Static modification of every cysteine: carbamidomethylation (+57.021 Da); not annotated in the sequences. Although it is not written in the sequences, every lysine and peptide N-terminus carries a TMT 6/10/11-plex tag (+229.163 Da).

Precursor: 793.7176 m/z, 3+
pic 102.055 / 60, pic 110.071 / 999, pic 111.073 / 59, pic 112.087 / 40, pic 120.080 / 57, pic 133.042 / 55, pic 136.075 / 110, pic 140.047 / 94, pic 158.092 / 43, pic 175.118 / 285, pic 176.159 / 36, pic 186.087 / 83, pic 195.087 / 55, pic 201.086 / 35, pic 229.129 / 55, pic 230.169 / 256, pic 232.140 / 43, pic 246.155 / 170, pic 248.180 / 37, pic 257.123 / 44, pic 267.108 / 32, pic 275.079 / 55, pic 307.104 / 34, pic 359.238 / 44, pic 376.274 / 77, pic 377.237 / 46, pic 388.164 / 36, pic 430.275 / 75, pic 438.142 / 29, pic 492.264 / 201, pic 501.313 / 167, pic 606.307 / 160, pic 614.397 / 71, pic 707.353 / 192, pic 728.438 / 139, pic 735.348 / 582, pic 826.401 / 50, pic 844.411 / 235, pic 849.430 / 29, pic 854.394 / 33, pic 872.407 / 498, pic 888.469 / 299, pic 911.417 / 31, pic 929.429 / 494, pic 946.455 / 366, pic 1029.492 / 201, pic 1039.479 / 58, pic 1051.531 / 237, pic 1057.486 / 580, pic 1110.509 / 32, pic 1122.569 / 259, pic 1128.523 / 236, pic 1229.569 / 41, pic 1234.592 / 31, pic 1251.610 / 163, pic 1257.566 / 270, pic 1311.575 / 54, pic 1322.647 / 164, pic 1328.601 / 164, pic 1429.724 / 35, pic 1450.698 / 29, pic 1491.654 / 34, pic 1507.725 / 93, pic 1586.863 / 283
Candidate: FDNEHGQAEAYCNIAAIAR - almost certain
Modified residues: only the fixed ones
Calculated mass: 2378.1276 Da
Protein match: UDP-N-acetylglucosamine--peptide N-acetylglucosaminyltransferase SPINDLY (NEMVEDRAFT_v1g216340, A7SRK1)
Neutral mass: 2378.131 Da
Stretches of unproven order: none
Peak labels: [(102.055, "immonium E"), (110.071, "immonium H"), (111.073, "immonium H M+1"), (112.087, "immonium R-17"), (120.080, "immonium F"), (133.042, "immonium C(cam)"), (136.075, "immonium Y"), (158.092, "y1-17"), (175.118, "y1"), (186.087, "internal-GQ"), (195.087, "internal-HG"), (201.086, "internal-AE"), (229.129, "y2-17"), (230.169, "whole tag"), (246.155, "y2"), (257.123, "internal-GQA"), (267.108, "internal-EH"), (275.079, "internal-CN"), (359.238, "y3"), (377.237, "b1"), (388.164, "internal-CNI"), (430.275, "y4"), (438.142, "internal-YCN"), (492.264, "b2"), (501.313, "y5"), (606.307, "b3"), (614.397, "y6"), (707.353, "a4"), (728.438, "y7"), (735.348, "b4"), (844.411, "a5"), (854.394, "b5-18"), (872.407, "b5"), (888.469, "y8"), (911.417, "b6-18"), (929.429, "b6"), (1029.492, "a7"), (1039.479, "b7-18"), (1051.531, "y9"), (1057.486, "b7"), (1110.509, "b8-18"), (1122.569, "y10"), (1128.523, "b8"), (1229.569, "a9"), (1234.592, "y11-17"), (1251.610, "y11"), (1257.566, "b9"), (1311.575, "b10-17"), (1322.647, "y12"), (1328.601, "b10"), (1450.698, "y13"), (1491.654, "b11"), (1507.725, "y14")]

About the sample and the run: The sample comes from Nematostella vectensis. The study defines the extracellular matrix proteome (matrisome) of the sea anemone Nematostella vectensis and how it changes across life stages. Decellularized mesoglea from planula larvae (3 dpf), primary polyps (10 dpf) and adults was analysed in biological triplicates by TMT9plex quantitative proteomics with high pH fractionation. Sample details: material: decellularized mesoglea (extracellular matrix). Proteolysis was carried out with trypsin. For these measurements the instrument was Q Exactive.